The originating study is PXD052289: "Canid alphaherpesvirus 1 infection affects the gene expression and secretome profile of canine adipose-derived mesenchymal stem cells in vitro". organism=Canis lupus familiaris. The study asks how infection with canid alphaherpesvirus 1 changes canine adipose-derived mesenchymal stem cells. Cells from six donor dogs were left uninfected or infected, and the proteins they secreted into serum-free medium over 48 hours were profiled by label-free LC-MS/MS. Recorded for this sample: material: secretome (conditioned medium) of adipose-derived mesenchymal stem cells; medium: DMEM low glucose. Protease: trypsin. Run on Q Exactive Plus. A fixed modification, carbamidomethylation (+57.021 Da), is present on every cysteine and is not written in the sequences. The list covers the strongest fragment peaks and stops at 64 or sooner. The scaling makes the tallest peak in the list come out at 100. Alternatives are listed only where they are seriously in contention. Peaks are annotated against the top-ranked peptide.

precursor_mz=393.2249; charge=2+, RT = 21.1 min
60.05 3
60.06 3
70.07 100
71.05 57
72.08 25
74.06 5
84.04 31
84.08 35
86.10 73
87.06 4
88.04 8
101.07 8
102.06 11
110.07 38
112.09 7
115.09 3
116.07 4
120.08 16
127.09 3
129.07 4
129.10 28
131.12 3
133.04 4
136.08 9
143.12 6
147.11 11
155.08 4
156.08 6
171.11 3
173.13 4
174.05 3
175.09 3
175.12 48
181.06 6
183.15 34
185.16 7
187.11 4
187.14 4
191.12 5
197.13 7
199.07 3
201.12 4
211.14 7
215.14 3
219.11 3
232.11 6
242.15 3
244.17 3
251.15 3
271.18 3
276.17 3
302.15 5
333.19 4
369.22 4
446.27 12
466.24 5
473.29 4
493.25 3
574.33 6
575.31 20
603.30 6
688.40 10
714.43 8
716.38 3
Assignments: imm(P) at 70.07 | imm(L/I) at 86.10 | y1+ at 175.12 | a2+ at 183.15 | imm(E-H2O) at 84.04 | y5+ at 575.31 | y4+ at 446.27 | imm(E) at 102.06 | y6+ at 688.40 | imm(R-NH3) at 112.09 | b2+ at 211.14 | internal-SI at 201.12 | internal-SI-CO at 173.13 | y2-NH3+ at 271.18 | imm(S) at 60.05
Shortlist:
* PIEASIR | 0.85
* another sequence or form | 0.15
Modified residues: none
Elemental formula: C34H60N10O11
Precursor error: -11.5 ppm
Intensity explained: 48%
Cleavages seen: 4 of 6
Order not fixed by the main ion series: A4-I6